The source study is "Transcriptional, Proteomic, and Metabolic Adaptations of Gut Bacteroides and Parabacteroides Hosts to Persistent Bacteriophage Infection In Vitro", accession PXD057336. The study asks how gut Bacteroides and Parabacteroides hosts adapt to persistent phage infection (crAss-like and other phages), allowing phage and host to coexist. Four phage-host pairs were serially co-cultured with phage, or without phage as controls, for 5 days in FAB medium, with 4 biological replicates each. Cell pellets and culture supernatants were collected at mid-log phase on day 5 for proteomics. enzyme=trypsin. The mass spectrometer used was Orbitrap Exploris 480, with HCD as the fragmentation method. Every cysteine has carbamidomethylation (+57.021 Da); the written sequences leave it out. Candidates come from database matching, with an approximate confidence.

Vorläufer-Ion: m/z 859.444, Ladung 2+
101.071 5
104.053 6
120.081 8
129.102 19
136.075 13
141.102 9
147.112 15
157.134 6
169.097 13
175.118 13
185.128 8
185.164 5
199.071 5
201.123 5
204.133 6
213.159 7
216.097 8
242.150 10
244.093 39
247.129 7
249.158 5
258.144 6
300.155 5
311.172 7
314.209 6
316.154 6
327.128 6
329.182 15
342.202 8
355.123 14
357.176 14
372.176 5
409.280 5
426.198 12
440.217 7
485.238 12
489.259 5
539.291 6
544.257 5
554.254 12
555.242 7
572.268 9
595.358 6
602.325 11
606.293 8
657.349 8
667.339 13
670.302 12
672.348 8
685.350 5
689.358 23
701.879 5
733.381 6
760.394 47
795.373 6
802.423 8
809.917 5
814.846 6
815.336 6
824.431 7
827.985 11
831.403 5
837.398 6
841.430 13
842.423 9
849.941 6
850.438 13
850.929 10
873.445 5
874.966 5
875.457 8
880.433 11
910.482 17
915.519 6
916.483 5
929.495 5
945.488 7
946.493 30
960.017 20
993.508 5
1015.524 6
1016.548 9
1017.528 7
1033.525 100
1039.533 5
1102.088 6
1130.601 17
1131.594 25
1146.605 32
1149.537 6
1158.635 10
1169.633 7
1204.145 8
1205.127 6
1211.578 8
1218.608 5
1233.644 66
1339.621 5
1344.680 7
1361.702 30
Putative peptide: N[Deamidated]GALQSISSVASGGEIAR
Probability: 0.98
Alternative assignments: n/a
Mods: deamidation on N1 | Theoretical neutral mass: 1716.8642 Da | Intensity explained: 51% | Bond coverage: 10 of 17 | Taxon: Bacteroides intestinalis | Neutral mass: 1716.873 Da | Stretches of unproven order: N1-A3, S9-V10, G13-A17
Marked peaks:
y1 175.118
y6 602.325
y7 689.358
y8 760.394
y10 946.493
y11 1033.525
y12 1146.605
y13 1233.644
y14 1361.702
b3 244.093
b4 357.176
b5 485.238
b6 572.268
b7 685.350
y11-H2O 1015.524
y14-NH3 1344.680
y14-H2O++ 672.348
b6-H2O 554.254
b6-NH3 555.242
b7-H2O 667.339
a3 216.097
a4 329.182
precursor-H2O++ 850.438
precursor-NH3++ 850.929
internal-AL-CO 157.134
internal-AL 185.128
internal-SI 201.123
internal-LQ 242.150
internal-SVA 258.144
internal-GEI 300.155
imm Q 101.071